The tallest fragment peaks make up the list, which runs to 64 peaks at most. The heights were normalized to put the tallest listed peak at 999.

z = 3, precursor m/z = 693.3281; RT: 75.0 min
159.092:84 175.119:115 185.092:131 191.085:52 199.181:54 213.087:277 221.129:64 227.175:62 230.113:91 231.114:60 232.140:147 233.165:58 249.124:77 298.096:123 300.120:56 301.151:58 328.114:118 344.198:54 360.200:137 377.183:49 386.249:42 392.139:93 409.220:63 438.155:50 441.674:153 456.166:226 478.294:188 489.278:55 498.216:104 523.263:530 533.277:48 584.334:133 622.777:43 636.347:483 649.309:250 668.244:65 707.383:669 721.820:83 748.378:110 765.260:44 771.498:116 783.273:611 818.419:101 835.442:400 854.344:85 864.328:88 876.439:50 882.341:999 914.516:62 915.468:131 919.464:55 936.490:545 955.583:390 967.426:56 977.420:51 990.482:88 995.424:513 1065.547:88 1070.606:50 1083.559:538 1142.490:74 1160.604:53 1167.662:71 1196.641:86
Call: HC[Carbamidomethyl]SAPDDVIFTQALYQGR
Confidence in the match: high
Mods: carbamidomethylation on C2
Molecular formula: C90H136N26O29S
Calculated mass: 2076.9687 Da
Mass error: -3.0 ppm
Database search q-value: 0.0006
Precursor neutral mass: 2076.962 Da
Order not fixed by the main ion series: H1-C2, S3-A4, P5-D6
Annotation: y1 = 175.119 | y2 = 232.140 | y3 = 360.200 | y4 = 523.263 | y5 = 636.347 | y6 = 707.383 | y7 = 835.442 | y8 = 936.490 | y9 = 1083.559 | y10 = 1196.641 | b2 = 298.096 | b4 = 456.166 | b6 = 668.244 | b7 = 783.273 | b7^2 = 392.139 | b8 = 882.341 | b8^2 = 441.674 | b9 = 995.424 | b9^2 = 498.216 | b10 = 1142.490 | b13^2 = 721.820 | y7-17 = 818.419 | y8-17 = 919.464 | y9-18 = 1065.547 | y9-18^2 = 533.277 | b4-18 = 438.155 | b7-18 = 765.260 | b8-18 = 864.328 | b9-18 = 977.420 | a8 = 854.344 | a9 = 967.426 | internal-PD-28 = 185.092 | internal-PD = 213.087 | internal-FT-28 = 221.129 | internal-TQ = 230.113 | internal-FT-18 = 231.114 | internal-FT = 249.124 | internal-TQA = 301.151 | internal-PDD = 328.114 | internal-FTQ = 377.183

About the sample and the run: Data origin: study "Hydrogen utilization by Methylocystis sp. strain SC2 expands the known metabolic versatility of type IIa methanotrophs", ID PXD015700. The origin of the sample is Methylocystis hydrogenophila. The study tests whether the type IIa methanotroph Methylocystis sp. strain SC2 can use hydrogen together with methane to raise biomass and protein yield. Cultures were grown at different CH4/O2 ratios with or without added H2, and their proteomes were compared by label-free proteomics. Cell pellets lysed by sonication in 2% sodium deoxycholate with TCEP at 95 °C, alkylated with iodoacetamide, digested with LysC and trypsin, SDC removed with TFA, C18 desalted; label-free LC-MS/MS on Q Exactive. Enzymatic digestion was performed using trypsin. MS used: Q Exactive.